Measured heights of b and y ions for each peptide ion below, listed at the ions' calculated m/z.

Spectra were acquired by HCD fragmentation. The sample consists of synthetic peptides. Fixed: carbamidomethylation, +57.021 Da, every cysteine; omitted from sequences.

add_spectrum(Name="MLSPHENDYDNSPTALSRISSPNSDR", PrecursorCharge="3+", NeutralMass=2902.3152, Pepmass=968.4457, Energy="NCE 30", ms2={175.119: (55, "y1"), 245.132: (25, "b2"), 332.164: (15, "b3"), 559.781: (10, "y10^2"), 566.276: (20, "b5"), 588.274: (5, "y5"), 675.306: (5, "y6"), 695.318: (20, "b6"), 750.892: (20, "y14^2"), 762.338: (10, "y7"), 794.408: (15, "y15^2"), 809.361: (5, "b7"), 851.429: (95, "y16^2"), 875.422: (15, "y8"), 908.943: (30, "y17^2"), 924.388: (15, "b8"), 990.474: (85, "y18^2"), 1047.988: (35, "y19^2"), 1105.009: (85, "y20^2"), 1169.531: (100, "y21^2"), 1202.478: (10, "b10"), 1238.060: (35, "y22^2"), 1286.587: (45, "y23^2"), 1330.103: (25, "y24^2"), 1365.109: (10, "b25^2")})

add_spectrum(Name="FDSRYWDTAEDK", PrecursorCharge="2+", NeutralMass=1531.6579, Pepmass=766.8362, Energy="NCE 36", ms2={147.113: (61, "y1"), 262.140: (100, "y2"), 263.103: (10, "b2"), 391.182: (19, "y3"), 462.219: (16, "y4"), 485.706: (3, "b7^2"), 506.236: (17, "b4"), 536.230: (7, "b8^2"), 563.267: (30, "y5"), 571.749: (1, "b9^2"), 592.273: (2, "y9^2"), 635.789: (48, "y10^2"), 669.299: (7, "b5"), 678.294: (8, "y6"), 855.378: (14, "b6"), 864.373: (6, "y7"), 970.405: (81, "b7"), 1027.437: (15, "y8"), 1071.453: (21, "b8"), 1142.490: (24, "b9"), 1270.570: (3, "y10"), 1271.533: (21, "b10"), 1386.560: (18, "b11")})

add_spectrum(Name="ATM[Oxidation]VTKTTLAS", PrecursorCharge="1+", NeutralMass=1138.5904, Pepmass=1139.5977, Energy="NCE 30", ms2={320.127: (100, "b3"), 419.196: (90, "b4"), 520.244: (99, "b5"), 620.361: (53, "y6"), 648.339: (32, "b6"), 721.409: (49, "y7"), 749.386: (88, "b7"), 850.434: (49, "b8"), 963.518: (70, "b9"), 1034.555: (45, "b10")})